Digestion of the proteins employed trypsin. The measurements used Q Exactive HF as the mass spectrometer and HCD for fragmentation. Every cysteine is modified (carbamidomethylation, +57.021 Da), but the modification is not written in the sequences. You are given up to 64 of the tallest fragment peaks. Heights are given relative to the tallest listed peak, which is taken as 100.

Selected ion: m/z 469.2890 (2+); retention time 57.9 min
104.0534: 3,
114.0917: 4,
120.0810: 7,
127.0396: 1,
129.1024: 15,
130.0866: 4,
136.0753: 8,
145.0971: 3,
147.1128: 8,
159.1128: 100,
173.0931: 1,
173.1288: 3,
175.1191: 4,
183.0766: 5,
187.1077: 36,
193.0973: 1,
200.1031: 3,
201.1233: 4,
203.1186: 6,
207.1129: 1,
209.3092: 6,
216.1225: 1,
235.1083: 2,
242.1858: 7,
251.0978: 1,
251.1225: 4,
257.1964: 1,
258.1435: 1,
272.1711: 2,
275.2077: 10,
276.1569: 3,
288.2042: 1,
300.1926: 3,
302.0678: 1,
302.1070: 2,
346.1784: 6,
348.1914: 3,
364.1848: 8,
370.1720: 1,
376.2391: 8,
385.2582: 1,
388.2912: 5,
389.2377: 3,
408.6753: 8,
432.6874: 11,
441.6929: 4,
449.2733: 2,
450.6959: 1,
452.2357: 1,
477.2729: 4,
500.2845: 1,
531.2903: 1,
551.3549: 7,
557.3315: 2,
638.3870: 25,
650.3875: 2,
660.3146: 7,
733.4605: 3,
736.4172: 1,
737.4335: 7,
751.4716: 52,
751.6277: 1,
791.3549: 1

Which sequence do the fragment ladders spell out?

For the precursor at m/z 469.2890 in charge state 2+, the neutral mass is 936.563 Da.

Take water plus a proton (19.018) as the start and read the y series from the C-terminus:
y1 147.1128: +128.0950 = K
y2 275.2077: +128.0949 = K
y3 388.2912: +113.0835 = L/I
y4 551.3549: +163.0637 = Y
y5 638.3870: +87.0321 = S
y6 751.4716: +113.0846 = L/I
Mass difference, last y ion to MH+: 186.10 = a mass that would fit W, or S + V

From the N-terminus, the b series, with one proton (1.007) as its origin:
b2 187.1077: +186.1004 = a mass that would fit S + V
b3 300.1926: +113.0849 = L/I

That gives [gap 186.1004]LSYLKK; these steps do not settle the rest. Mass does not tell L from I, so L stands for either.

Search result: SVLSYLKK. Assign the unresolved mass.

The gap of 186.1004 is SV, calculated 186.100.
Peptide mass: 936.564 Da (calculated).

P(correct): 0.99
Fragment annotation: y1-H2O+ 129.1024; y1-NH3+ 130.0866; Imm-Y 136.0753; y1+ 147.1128; a2+ 159.1128; int. LS-CO 173.1288; b2+ 187.1077; int. LS 201.1233; int. LK 242.1858; y2-H2O+ 257.1964; y2+ 275.2077; b3+ 300.1926; int. LSY-H2O 346.1784; int. LSY 364.1848; y6++ 376.2391; y3+ 388.2912; int. LSYL 477.2729; y4+ 551.3549; y5+ 638.3870; y6-H2O+ 733.4605; y6+ 751.4716